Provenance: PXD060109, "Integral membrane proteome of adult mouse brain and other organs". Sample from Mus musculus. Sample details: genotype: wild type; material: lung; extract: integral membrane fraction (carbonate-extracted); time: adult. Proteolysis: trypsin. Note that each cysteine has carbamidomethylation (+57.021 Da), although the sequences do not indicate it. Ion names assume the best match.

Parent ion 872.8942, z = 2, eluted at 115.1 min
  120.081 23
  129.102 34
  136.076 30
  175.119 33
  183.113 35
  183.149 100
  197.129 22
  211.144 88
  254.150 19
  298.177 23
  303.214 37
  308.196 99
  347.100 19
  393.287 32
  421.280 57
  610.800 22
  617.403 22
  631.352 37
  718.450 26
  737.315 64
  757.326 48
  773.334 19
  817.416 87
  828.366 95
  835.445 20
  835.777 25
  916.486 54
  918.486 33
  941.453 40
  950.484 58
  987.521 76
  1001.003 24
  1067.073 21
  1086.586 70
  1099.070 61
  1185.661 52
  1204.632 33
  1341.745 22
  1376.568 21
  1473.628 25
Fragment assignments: imm F 120.081, y(1) 175.119, b(2)-H2O 183.113, b(3)-H2O 254.150, y(12)^2 737.315, y(6) 757.326, y(7) 828.366, y(8) 941.453, y(11) 1376.568, y(12) 1473.628
Peptide: LSAPGCW[Dioxidation]LACTSFSR - toss-up, 40%